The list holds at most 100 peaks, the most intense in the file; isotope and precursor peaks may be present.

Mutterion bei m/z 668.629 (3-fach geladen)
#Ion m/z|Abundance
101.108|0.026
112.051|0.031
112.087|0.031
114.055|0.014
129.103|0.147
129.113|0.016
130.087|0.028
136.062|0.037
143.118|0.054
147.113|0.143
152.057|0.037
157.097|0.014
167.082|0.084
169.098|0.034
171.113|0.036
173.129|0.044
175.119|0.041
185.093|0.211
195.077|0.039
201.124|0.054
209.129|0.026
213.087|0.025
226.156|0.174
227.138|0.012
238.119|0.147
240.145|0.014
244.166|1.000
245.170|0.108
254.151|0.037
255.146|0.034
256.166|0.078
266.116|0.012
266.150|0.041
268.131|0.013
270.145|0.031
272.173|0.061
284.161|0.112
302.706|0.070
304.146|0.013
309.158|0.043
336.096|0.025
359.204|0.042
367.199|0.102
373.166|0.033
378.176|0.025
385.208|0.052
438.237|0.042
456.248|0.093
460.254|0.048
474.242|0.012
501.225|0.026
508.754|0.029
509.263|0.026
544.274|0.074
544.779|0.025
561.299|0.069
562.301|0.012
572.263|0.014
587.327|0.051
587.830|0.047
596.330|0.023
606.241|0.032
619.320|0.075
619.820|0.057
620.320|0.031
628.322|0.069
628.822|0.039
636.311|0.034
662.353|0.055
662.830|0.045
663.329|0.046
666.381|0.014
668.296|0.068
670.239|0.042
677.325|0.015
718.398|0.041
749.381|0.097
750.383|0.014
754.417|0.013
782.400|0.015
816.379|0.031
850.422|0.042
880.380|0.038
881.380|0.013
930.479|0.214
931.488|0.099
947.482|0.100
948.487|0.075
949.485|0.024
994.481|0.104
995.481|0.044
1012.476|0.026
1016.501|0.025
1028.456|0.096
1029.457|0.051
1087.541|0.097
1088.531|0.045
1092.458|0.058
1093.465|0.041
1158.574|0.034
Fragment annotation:
- y1+, 175.119
- y2+, 272.173
- y3+, 359.204
- y4+, 460.254
- y5+, 561.299
- y6+, 662.353
- y7+, 749.381
- y8+, 850.422
- y9+, 947.482
- y9++, 474.242
- b1+, 114.055
- b2+, 185.093
- b3+, 284.161
- b4+, 385.208
- y2-NH3+, 255.146
- y5-NH3+, 544.274
- y10-H3PO4+, 1016.501
- y10-H3PO4++, 508.754
- y11-H3PO4+, 1087.541
- y12-H3PO4+, 1158.574
- y13-H3PO4++, 628.322
- b2-H2O+, 167.082
- b3-H2O+, 266.150
- b4-H2O+, 367.199
- a2+, 157.097
- a3+, 256.166
- S[Phospho]PA internal, 336.096
- immonium R-NH3, 112.087
- immonium R, 129.113
- y5+ isotope, 562.301
- y13-H3PO4++ isotope, 628.822
- y7+ isotope, 750.383
- y9+ isotope, 948.487
- y9+ 2nd isotope, 949.485
Suggested sequence: [Acetyl]-AAVTVS[Phospho]PAAS[Phospho]PTSTTTSPR
Certainty: 0.98
Alternatives: nothing close
Intensity explained: 31%
Backbone bonds with an ion: 13 of 18
Protein match: Chitin synthase activator (NCU09322, V5IRJ9)
Protein's organism: Neurospora crassa
Measured neutral mass: 2002.865 Da
Order taken from the database: V5-S10

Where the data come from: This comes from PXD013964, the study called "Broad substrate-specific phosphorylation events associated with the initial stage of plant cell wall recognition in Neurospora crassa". The origin of the sample is Neurospora crassa. Sample conditions: strain: FGSC 2489; genotype: wild type; medium: Vogel's salts, pre-grown on 2% sucrose; treatment: D-glucose; dose: 2 mM; time: 2 minute; extract: IMAC phosphopeptide enrichment. Protease used: trypsin. The peptides were measured on Q Exactive.